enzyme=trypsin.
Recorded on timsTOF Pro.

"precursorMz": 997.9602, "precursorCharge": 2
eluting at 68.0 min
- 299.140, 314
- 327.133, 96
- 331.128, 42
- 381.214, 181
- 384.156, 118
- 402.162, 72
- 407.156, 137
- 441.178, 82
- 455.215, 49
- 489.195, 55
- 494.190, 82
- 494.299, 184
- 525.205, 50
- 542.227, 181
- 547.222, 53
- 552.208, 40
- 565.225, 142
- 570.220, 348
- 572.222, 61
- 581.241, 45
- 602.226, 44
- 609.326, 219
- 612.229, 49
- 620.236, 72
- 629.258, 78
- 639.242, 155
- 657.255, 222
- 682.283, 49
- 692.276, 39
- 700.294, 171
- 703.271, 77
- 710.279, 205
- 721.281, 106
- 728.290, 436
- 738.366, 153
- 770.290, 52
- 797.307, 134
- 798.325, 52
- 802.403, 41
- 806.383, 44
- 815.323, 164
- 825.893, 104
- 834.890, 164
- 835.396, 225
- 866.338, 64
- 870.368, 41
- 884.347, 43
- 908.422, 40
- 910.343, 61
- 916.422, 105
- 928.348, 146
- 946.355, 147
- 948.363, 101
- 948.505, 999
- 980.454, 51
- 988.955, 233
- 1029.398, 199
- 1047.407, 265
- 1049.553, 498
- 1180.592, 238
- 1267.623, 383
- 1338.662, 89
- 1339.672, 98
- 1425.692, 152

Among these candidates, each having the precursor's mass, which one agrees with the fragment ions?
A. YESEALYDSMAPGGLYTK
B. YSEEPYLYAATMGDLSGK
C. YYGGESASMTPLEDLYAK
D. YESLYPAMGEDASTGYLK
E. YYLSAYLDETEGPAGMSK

Best fit: C

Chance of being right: 0.99
Peak annotations:
| m/z | ion |
|---|---|
| 381.214 | y3 +YAK |
| 494.299 | y4 +L |
| 609.326 | y5 +D |
| 738.366 | y6 +E |
| 948.505 | y8 +PL |
| 1049.553 | y9 +T |
| 1180.592 | y10 +M |
| 1267.623 | y11 +S |
| 1338.662 | y12 +A |
| 1425.692 | y13 +S |
| 806.383 | y15²⁺ +GE |
| 834.890 | y16²⁺ +G |
| 916.422 | y17²⁺ +Y |
| 327.133 | b2 +YY |
| 384.156 | b3 +G |
| 441.178 | b4 +G |
| 570.220 | b5 +E |
| 657.255 | b6 +S |
| 728.290 | b7 +A |
| 815.323 | b8 +S |
| 946.355 | b9 +M |
| 1047.407 | b10 +T |
| 825.893 | y16-H2O²⁺ |
| 552.208 | b5-H2O |
| 639.242 | b6-H2O |
| 710.279 | b7-H2O |
| 797.307 | b8-H2O |
| 928.348 | b9-H2O |
| 1029.398 | b10-H2O |
| 299.140 | a2 |
| 542.227 | a5 |
| 629.258 | a6 |
| 700.294 | a7 |
| 988.955 | precursor-H2O²⁺ |
| 331.128 | int(GGES) |
| 407.156 | int(YGGE) |
| 455.215 | int(PLED) |
| 835.396 | y16²⁺ isotope |
| 1339.672 | y12 isotope |